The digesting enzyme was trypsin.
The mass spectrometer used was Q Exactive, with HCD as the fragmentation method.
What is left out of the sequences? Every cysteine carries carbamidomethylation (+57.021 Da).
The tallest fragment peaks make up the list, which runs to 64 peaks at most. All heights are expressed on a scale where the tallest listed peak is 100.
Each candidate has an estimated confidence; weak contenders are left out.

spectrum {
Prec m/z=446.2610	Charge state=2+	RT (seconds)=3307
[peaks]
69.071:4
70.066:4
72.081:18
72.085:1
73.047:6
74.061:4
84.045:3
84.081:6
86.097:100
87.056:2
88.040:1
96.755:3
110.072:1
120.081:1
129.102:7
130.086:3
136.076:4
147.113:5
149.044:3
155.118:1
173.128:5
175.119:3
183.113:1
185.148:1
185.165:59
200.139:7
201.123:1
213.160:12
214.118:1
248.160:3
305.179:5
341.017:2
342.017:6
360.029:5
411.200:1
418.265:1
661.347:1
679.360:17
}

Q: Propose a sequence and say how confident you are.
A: IVSSSLGTK - 99%

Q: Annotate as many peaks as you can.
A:
| m/z | ion |
|---|---|
| 72.081 | imm(V) |
| 74.061 | imm(T) |
| 84.081 | imm(K-17) |
| 86.097 | imm(L/I) |
| 129.102 | y1-18 |
| 130.086 | y1-17 |
| 147.113 | y1 |
| 185.165 | a2 |
| 201.123 | y4-17^2 |
| 213.160 | b2 |
| 248.160 | y2 |
| 305.179 | y3 |
| 418.265 | y4 |
| 661.347 | y7-18 |
| 679.360 | y7 |

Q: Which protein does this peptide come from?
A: T-complex protein 1 subunit gamma (TRIADDRAFT_50033, B3RS97, Trichoplax adhaerens), residues 154 to 162.

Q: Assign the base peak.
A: The ion imm(L/I) gives the peak at m/z 86.097; it corresponds to the immonium ion of leucine or isoleucine.

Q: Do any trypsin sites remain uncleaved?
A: The peptide contains none.

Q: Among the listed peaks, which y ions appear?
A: y1, y2, y3, y4 and y7.